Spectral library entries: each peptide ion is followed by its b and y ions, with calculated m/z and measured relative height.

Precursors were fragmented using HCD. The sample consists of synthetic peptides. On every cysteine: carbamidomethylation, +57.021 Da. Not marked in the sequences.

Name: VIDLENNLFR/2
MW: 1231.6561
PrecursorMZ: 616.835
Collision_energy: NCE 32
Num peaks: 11
175.12 60 y1
213.16 160 b2
322.19 60 y2
328.19 200 b3
435.27 20 y3
549.31 40 y4
663.36 180 y5
792.40 280 y6
905.48 230 y7
1020.51 999 y8
1133.59 70 y9

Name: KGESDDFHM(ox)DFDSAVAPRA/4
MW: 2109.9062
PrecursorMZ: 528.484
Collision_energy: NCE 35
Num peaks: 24
172.11 60 y3^2
186.12 20 b2
207.63 50 y4^2
246.16 30 y2
257.16 60 y5^2
315.17 30 b3
343.21 739 y3
402.20 10 b4
414.25 999 y4
458.69 60 b8^2
509.86 10 b13^3
513.31 699 y5
517.23 30 b5
532.21 60 b9^2
584.35 90 y6
589.72 290 b10^2
632.25 60 b6
663.26 90 b11^2
671.38 60 y7
720.77 230 b12^2
764.29 130 b13^2
779.32 40 b7
799.81 70 b14^2
916.38 40 b8

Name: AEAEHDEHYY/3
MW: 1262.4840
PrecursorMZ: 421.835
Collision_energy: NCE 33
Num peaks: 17
182.08 470 y1
201.09 869 b2
272.12 40 b3
345.14 999 y2
432.17 769 y6^2
460.18 30 b8^2
482.20 220 y3
496.69 110 y7^2
532.21 410 y8^2
538.23 30 b5
596.73 120 y9^2
611.25 130 y4
653.25 70 b6
726.27 420 y5
782.30 140 b7
863.33 440 y6
992.37 80 y7

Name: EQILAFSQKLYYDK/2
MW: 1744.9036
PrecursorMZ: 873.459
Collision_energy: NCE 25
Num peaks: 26
147.11 230 y1
258.11 929 b2
262.14 360 y2
371.19 779 b3
425.20 500 y3
484.28 300 b4
555.31 280 b5
588.27 410 y4
631.82 110 y10^2
688.37 390 y11^2
701.35 200 y5
702.38 220 b6
744.91 639 y12^2
789.41 30 b7
808.94 180 y13^2
829.45 170 y6
957.50 160 y7
1044.54 709 y8
1158.65 280 b10
1191.60 889 y9
1262.64 999 y10
1321.72 230 b11
1375.73 629 y11
1484.78 90 b12
1488.81 220 y12
1599.81 120 b13

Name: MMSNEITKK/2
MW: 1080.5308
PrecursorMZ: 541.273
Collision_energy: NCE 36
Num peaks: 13
147.11 200 y1
263.09 190 b2
275.21 190 y2
350.12 30 b3
376.26 360 y3
410.23 20 y7^2
475.75 40 y8^2
489.34 150 y4
593.21 30 b5
618.38 90 y5
732.43 120 y6
819.46 999 y7
950.50 380 y8

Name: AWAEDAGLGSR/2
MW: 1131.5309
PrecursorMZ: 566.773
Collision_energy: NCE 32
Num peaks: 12
175.12 20 y1
258.12 450 b2
319.17 60 y3
329.16 80 b3
432.26 30 y4
458.20 10 b4
489.28 140 y5
531.25 20 y10^2
560.32 240 y6
675.34 240 y7
804.38 330 y8
875.42 999 y9

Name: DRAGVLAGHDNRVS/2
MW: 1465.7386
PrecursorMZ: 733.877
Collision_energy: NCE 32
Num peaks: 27
272.14 50 b2
343.17 20 b3
361.22 10 y3
428.21 10 y8^2
475.26 749 y4
484.75 20 y9^2
496.75 20 b10^2
499.26 20 b5
553.77 20 b11^2
590.29 30 y5
598.31 20 y12^2
612.35 30 b6
631.82 370 b12^2
676.36 999 y13^2
681.36 160 b13^2
683.38 40 b7
727.35 30 y6
740.40 20 b8
784.37 80 y7
855.41 100 y8
877.46 90 b9
968.49 80 y9
992.49 559 b10
1067.56 20 y10
1106.53 20 b11
1124.58 50 y11
1195.62 90 y12

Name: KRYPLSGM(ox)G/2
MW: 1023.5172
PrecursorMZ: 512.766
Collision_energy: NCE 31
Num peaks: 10
223.07 528 y2
280.10 257 y3
285.20 271 b2
401.73 400 b7^2
448.27 243 b3
475.25 157 b8^2
577.27 243 y6
658.40 885 b5
745.44 385 b6
802.46 999 b7